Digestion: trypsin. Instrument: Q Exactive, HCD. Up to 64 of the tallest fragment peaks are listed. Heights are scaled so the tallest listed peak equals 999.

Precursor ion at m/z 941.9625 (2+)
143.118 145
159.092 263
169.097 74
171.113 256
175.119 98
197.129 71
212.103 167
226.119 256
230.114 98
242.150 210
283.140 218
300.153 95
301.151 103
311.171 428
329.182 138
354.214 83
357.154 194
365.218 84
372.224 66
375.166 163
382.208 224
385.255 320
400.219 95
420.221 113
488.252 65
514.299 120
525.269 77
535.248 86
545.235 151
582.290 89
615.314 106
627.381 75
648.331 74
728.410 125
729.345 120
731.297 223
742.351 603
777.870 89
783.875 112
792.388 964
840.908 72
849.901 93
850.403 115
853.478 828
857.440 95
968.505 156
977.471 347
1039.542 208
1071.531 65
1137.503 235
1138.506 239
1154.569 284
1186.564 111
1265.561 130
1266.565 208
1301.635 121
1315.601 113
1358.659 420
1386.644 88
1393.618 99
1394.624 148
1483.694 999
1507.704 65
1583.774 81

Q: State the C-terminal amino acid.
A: R = arginine.

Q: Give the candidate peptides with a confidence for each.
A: IADPQGFDADPELEPLR
Conf.: 99%

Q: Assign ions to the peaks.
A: y14^2 = 792.39, y7 = 853.48, y12 = 1358.66, y3 = 385.26, y10 = 1154.57, internal PQG = 283.14, y9 = 1039.54, y8 = 968.51, internal PQGFD = 545.24, y11 = 1301.64, y4 = 514.30, y15^2 M+1 = 850.40, y14-17^2 = 783.88, y1 = 175.12, b3 = 300.15, y15^2 = 849.90, b6 = 582.29, y14 = 1583.77, b5 = 525.27, y5 = 627.38
Apparently also in the isolation window: TSWLQQC(+57.02)PTMLDASSR (2+), giving b3 = 375.17, y4 = 420.22, b4 = 488.25, y5 = 535.25, y6 = 648.33, y9 = 977.47, y10 = 1137.50, y11 = 1265.56, y12 = 1393.62